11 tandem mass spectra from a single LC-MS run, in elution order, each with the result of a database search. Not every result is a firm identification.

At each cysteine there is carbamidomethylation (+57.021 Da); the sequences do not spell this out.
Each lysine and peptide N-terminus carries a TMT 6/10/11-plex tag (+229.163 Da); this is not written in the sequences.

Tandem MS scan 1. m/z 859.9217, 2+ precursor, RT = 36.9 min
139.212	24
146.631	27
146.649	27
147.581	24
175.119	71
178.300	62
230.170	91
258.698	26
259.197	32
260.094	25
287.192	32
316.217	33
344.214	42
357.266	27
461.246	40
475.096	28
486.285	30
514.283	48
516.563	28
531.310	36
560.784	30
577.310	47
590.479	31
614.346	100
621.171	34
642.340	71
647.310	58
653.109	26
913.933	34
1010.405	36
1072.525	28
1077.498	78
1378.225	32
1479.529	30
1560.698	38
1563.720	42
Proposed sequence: GGP[Oxidation]GQPGFEGEQGTR (medium)
Peak labels:
175.119 → y1 +R
461.246 → y4 +QGT
647.310 → y6 +GE
1077.498 → y10
287.192 → b1 +G
344.214 → b2 +G
514.283 → b4 +P[Oxidation]G
642.340 → b5 +Q
1072.525 → b9
259.197 → a1
316.217 → a2
486.285 → a4
614.346 → a5
230.170 → whole tag

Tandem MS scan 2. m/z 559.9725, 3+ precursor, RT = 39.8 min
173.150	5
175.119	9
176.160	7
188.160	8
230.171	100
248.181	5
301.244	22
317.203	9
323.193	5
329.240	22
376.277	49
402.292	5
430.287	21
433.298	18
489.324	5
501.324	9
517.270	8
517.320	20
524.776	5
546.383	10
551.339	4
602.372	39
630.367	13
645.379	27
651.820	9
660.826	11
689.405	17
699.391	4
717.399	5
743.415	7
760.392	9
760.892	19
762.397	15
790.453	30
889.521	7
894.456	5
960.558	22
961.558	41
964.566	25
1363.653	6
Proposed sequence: SIAESCRPGDK (high)
PTMs: only the fixed ones; Peptide ends: one end was not made by the enzyme
Peak labels:
376.277 → y1 +K
645.379 → y4 +PGD
323.193 → y4^2
524.776 → y7^2 +SCR
317.203 → b1 +S
430.287 → b2 +I
501.324 → b3 +A
630.367 → b4 +E
717.399 → b5 +S
517.270 → b7^2 +CR
651.820 → b10^2 +PGD
699.391 → b5-H2O
402.292 → a2
602.372 → a4
689.405 → a5
230.171 → whole tag

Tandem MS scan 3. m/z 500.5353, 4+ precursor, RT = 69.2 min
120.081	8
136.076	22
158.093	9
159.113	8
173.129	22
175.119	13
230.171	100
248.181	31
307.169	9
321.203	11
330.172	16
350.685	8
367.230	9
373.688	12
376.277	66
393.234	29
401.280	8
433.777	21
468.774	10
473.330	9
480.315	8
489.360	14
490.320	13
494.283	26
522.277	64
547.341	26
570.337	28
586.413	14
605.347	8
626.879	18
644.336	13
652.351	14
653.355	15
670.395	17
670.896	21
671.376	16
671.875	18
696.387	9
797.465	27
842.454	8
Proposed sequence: YEHSISVRPQQLVGR picked at isotope +1 (high)
PTMs: only the fixed ones
Peak labels:
175.119 → y1 +R
797.465 → y7
570.337 → y10^2 +SVR
626.879 → y11^2 +I
670.395 → y12^2 +S
393.234 → b1 +Y
522.277 → b2 +E
330.172 → b3^2 +H
373.688 → b4^2 +S
158.093 → y1-NH3
468.774 → y8-NH3^2
494.283 → a2
136.076 → Y immonium
230.171 → whole tag
670.896 → y12^2 13C

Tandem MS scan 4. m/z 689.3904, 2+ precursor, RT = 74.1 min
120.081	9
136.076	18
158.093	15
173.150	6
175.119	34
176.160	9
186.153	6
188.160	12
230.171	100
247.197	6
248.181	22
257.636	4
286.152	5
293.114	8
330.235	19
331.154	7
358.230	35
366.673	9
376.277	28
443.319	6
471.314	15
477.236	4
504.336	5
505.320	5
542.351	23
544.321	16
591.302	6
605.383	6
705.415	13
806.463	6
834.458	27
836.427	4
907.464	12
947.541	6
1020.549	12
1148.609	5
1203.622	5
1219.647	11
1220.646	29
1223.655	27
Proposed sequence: QLAYELQGAR (high)
PTMs: only the fixed ones; Peptide ends: one end was not made by the enzyme
Peak labels:
175.119 → y1 +R
544.321 → y5
836.427 → y7 +YE
907.464 → y8 +A
1020.549 → y9 +L
358.230 → b1 +Q
471.314 → b2 +L
542.351 → b3 +A
705.415 → b4 +Y
834.458 → b5 +E
947.541 → b6 +L
158.093 → y1-NH3
286.152 → y3-NH3
330.235 → a1
443.319 → a2
806.463 → a5
293.114 → internal YE
477.236 → internal LAYE
136.076 → Y immonium
230.171 → whole tag

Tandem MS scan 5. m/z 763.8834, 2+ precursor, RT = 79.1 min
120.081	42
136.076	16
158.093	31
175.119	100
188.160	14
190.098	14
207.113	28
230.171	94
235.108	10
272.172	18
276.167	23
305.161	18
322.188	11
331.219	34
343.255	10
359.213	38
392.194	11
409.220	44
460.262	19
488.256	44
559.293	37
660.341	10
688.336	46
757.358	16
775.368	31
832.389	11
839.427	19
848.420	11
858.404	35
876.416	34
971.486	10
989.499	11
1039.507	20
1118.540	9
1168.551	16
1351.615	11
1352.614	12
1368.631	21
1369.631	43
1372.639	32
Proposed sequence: EEAESTLQ[Deamidated]SFR (high)
PTMs: deamidation on Q8
Peak labels:
175.119 → y1 +R
322.188 → y2 +F
409.220 → y3 +S
839.427 → y7
1039.507 → y9 +AE
1168.551 → y10 +E
359.213 → b1 +E
488.256 → b2 +E
559.293 → b3 +A
688.336 → b4 +E
775.368 → b5 +S
876.416 → b6 +T
989.499 → b7 +L
1118.540 → b8 +Q[Deamidated]
158.093 → y1-NH3
305.161 → y2-NH3
392.194 → y3-NH3
757.358 → b5-H2O
858.404 → b6-H2O
971.486 → b7-H2O
331.219 → a1
460.262 → a2
660.341 → a4
848.420 → a6
207.113 → internal SF-CO
235.108 → internal SF
120.081 → F immonium
230.171 → whole tag

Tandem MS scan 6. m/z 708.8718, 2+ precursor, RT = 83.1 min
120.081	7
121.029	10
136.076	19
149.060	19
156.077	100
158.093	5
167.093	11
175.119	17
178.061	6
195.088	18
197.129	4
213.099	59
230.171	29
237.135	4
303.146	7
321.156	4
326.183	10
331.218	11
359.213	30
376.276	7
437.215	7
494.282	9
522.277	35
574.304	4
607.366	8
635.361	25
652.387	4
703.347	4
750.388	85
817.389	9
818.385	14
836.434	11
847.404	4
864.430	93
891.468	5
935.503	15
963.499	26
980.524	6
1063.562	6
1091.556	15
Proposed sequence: EYLDNVQLGH (high)
PTMs: only the fixed ones; Peptide ends: one end was not made by the enzyme
Peak labels:
156.077 → y1 +H
213.099 → y2 +G
326.183 → y3 +L
359.213 → b1 +E
522.277 → b2 +Y
635.361 → b3 +L
750.388 → b4 +D
864.430 → b5 +N
963.499 → b6 +V
1091.556 → b7 +Q
195.088 → y2-H2O
437.215 → y4-NH3
847.404 → b5-NH3
331.218 → a1
494.282 → a2
607.366 → a3
836.434 → a5
935.503 → a6
1063.562 → a7
136.076 → Y immonium
230.171 → whole tag

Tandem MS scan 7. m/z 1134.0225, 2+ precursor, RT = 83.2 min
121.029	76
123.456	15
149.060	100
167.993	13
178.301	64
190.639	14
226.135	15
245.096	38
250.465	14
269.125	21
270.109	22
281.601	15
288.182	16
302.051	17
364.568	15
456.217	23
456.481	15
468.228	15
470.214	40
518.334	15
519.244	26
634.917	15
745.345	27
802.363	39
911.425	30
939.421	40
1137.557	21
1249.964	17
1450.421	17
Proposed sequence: ECPEGHVVTYTPMAP[Oxidation]GNY (low) or ECPEGHVVTYTPM[Oxidation]APGNY (very low)
Peak labels under the best match:
519.244 → b2 +EC
745.345 → b4 +PE
802.363 → b5 +G
939.421 → b6 +H
1137.557 → b8 +VV
911.425 → a6

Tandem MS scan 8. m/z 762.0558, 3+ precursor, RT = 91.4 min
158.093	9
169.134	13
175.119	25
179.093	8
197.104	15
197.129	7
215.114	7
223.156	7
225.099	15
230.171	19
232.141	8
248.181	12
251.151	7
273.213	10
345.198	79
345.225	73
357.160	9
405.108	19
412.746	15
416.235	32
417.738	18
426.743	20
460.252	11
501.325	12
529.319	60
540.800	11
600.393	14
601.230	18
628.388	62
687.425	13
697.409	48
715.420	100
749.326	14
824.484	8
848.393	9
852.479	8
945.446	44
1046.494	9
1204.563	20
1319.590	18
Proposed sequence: N[Deamidated]ALVSHLDGTTPVCEDIGR (high)
PTMs: deamidation on N1
Peak labels:
175.119 → y1 +R
232.141 → y2 +G
345.225 → y3 +I
460.252 → y4 +D
749.326 → y6 +CE
848.393 → y7 +V
945.446 → y8 +P
1046.494 → y9 +T
1204.563 → y11 +GT
1319.590 → y12 +D
345.198 → b1 +N[Deamidated]
416.235 → b2 +A
529.319 → b3 +L
628.388 → b4 +V
715.420 → b5 +S
852.479 → b6 +H
426.743 → b6^2
540.800 → b8^2 +LD
158.093 → y1-NH3
215.114 → y2-NH3
697.409 → b5-H2O
417.738 → b6-H2O^2
501.325 → a3
600.393 → a4
687.425 → a5
824.484 → a6
169.134 → internal PV-CO
197.104 → internal SH-CO
197.129 → internal PV
223.156 → internal HL-CO
225.099 → internal SH
251.151 → internal HL
357.160 → internal PVC
405.108 → internal CED
601.230 → internal PVCED
230.171 → whole tag

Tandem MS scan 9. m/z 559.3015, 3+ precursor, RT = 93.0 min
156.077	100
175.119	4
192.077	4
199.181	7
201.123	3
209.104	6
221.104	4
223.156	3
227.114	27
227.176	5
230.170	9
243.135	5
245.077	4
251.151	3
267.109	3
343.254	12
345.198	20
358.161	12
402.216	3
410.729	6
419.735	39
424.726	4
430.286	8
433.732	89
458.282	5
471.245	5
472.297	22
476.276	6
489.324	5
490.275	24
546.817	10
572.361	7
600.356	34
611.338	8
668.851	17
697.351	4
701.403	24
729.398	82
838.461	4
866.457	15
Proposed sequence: LEQEHLLEDIAH (high)
PTMs: only the fixed ones; Peptide ends: one end was not made by the enzyme
Peak labels:
156.077 → y1 +H
227.114 → y2 +A
697.351 → y6
343.254 → b1 +L
472.297 → b2 +E
600.356 → b3 +Q
729.398 → b4 +E
866.457 → b5 +H
433.732 → b5^2
490.275 → b6^2 +L
546.817 → b7^2 +L
611.338 → b8^2 +E
668.851 → b9^2 +D
209.104 → y2-H2O
424.726 → b5-H2O^2
572.361 → a3
701.403 → a4
838.461 → a5
199.181 → internal LL-CO
223.156 → internal HL-CO
227.176 → internal LL
243.135 → internal LE
245.077 → internal ED
251.151 → internal HL
267.109 → internal EH
358.161 → internal LED
471.245 → internal LLED
230.170 → whole tag

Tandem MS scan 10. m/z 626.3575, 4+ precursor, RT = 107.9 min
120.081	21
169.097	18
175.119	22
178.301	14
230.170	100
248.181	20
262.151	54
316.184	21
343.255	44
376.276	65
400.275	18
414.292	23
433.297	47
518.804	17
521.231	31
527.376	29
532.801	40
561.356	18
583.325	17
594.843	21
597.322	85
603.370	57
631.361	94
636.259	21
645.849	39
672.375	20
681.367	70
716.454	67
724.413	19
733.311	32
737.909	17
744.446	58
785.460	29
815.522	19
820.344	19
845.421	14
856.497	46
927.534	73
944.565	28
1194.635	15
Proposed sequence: LEAELAAHEPAIQGVLD[Dehydrated]TGK (low) or LEAELAAHEPAIQGVLDT[Dehydrated]GK (very low)
Peak labels under the best match:
376.276 → y1 +K
433.297 → y2 +G
631.361 → y4 +D[Dehydrated]T
316.184 → y4^2
744.446 → y5 +L
343.255 → b1 +L
672.375 → b4 +EAE
785.460 → b5 +L
856.497 → b6 +A
927.534 → b7 +A
532.801 → b8^2 +H
597.322 → b9^2 +E
645.849 → b10^2 +P
681.367 → b11^2 +A
737.909 → b12^2 +I
169.097 → internal PA
230.170 → whole tag

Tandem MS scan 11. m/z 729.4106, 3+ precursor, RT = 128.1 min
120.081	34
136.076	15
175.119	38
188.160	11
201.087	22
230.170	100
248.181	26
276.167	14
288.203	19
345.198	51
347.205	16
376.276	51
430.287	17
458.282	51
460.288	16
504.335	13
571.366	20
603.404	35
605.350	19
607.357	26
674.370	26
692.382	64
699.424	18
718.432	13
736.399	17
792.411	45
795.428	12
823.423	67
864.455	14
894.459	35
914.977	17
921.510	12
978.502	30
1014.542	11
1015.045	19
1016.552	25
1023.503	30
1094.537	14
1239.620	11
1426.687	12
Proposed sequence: DLLQTELSGFLDVQK and a sodium ion in place of a proton (+21.982 Da), position not fixed by the fragments (fairly high)
Peak labels:
376.276 → y1 +K
504.335 → y2 +Q
603.404 → y3 +V
718.432 → y4 +D
921.510 → y14^2
345.198 → b1 +D
458.282 → b2 +L
571.366 → b3 +L
699.424 → b4 +Q
430.287 → a2
120.081 → F immonium
230.170 → whole tag

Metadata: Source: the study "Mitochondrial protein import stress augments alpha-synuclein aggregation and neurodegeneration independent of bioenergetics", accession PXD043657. The biological source of the sample is Mus musculus. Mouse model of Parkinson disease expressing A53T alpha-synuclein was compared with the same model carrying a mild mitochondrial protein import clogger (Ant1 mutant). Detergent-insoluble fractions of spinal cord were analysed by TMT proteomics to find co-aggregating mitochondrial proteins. Protein cleavage by trypsin. The instrument used was Orbitrap Fusion Lumos.